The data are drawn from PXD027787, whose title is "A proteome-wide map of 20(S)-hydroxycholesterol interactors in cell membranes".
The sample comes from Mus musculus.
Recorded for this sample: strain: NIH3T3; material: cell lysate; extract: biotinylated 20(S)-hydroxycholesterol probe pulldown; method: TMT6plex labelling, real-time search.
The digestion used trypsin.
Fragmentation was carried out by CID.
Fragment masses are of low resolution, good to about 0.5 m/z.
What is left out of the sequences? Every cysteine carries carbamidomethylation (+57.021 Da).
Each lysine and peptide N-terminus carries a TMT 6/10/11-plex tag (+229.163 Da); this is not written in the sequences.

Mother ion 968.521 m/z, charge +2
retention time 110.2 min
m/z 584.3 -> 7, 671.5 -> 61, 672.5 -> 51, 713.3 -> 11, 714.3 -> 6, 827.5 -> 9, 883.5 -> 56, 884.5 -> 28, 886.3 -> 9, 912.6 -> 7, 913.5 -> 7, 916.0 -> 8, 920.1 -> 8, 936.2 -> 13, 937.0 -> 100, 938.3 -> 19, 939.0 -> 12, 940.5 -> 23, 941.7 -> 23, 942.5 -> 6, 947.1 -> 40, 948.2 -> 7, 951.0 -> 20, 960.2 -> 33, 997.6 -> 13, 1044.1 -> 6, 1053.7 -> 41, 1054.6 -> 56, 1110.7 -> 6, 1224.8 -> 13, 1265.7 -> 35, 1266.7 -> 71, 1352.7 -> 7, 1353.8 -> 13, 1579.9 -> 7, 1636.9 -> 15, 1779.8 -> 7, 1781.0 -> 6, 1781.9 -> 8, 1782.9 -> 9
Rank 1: AGPEENLIPDAQVTPR (0.90)
Molecular formula: C81[13C]4H139N22[15N]O28
Cleavages seen: 6 of 15
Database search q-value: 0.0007
From protein: Fibulin-2 (Fbln2, P37889)
Residues: 320-335
Taxon: Mus musculus
Stretches of unproven order: A1-E4, P9-D10, A11-R16
Ions assigned: {"584.3": "b4", "671.5": "y6", "713.3": "b5", "714.3": "b5 M+1", "827.5": "b6", "883.5": "y8", "884.5": "y8 M+1", "912.6": "a7", "940.5": "b7", "1053.7": "b8", "1265.7": "b10", "1352.7": "y12", "1636.9": "a14"}